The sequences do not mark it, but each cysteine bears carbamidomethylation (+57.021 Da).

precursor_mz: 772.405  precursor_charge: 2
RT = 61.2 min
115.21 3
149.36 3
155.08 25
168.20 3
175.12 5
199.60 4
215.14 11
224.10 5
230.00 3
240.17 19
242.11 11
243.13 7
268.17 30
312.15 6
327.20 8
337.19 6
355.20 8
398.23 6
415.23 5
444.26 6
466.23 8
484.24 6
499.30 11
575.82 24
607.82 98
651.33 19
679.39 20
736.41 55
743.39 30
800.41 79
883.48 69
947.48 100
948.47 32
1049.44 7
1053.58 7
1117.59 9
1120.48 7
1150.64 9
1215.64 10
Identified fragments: 175.12 (y(1) +R), 499.30 (y(4) +PNL), 743.39 (y(6) +PM[Oxidation]), 800.41 (y(7) +G), 947.48 (y(8) +F), 1117.59 (y(10) +GI), 607.82 (y(11)^2 +P), 651.33 (y(12)^2 +S), 243.13 (b(2) +EL), 484.24 (b(5) +SPG), 679.39 (y(6)-64), 736.41 (y(7)-64), 883.48 (y(8)-64), 1053.58 (y(10)-64), 1150.64 (y(11)-64), 575.82 (y(11)-64^2), 312.15 (b(3)-18), 466.23 (b(5)-18), 215.14 (a(2)), 155.08 (internal PG), 224.10 (internal SPG-18), 242.11 (internal SPG), 268.17 (internal PGI), 355.20 (internal LSPG)
Assignment: ELSPGIFGPM[Oxidation]PNLR [99%]
Modified residues: oxidation on M10 | Molecular formula: C69H110N18O20S | Explained intensity: 84% | Cleavages seen: 9 of 13 | Protein: Leucine-rich repeat-containing protein 15 (LRRC15, Q8TF66) | Position in protein: 283-296 | Measured neutral mass: 1542.795 Da | Residues the ladder does not order: E1-L2, P9-M10, P11-L13

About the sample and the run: This one is from Homo sapiens. The enzyme used for digestion was trypsin. For these spectra the fragmentation method was HCD.